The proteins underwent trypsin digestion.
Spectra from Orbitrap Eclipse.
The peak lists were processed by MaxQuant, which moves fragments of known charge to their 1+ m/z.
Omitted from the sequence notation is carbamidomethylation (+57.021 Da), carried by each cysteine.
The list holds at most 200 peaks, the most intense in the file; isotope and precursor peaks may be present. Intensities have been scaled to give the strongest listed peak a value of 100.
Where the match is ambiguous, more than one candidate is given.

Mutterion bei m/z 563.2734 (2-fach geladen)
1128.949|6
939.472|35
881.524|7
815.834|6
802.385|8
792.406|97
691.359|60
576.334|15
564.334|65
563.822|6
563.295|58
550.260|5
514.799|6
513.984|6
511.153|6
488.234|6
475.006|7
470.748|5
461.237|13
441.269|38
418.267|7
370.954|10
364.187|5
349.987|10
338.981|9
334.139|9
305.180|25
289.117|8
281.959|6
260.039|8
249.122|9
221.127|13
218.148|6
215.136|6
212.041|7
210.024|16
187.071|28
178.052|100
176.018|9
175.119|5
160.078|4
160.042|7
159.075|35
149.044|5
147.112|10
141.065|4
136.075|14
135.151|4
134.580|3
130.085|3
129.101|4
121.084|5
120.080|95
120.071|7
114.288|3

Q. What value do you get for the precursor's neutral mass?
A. The m/z less the proton mass (1.00728), all multiplied by 2, is 1124.532 Da.

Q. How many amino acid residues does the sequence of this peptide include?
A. Number of residues: 11.

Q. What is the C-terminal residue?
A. Lysine, symbol K.

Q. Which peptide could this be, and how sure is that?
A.
#1 DAFTDSAISAK	firm

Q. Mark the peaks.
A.
120.080 immonium F
121.084 immonium F+i
129.101 y1-18
130.085 y1-17
147.112 y1
159.075 a2
160.078 a2+i
187.071 b2
218.148 y2
221.127 int(FT-28)
249.122 int(FT)
305.180 y3
334.139 b3
418.267 y4
461.237 y9-18^2
576.334 y6
691.359 y7
792.406 y8
939.472 y9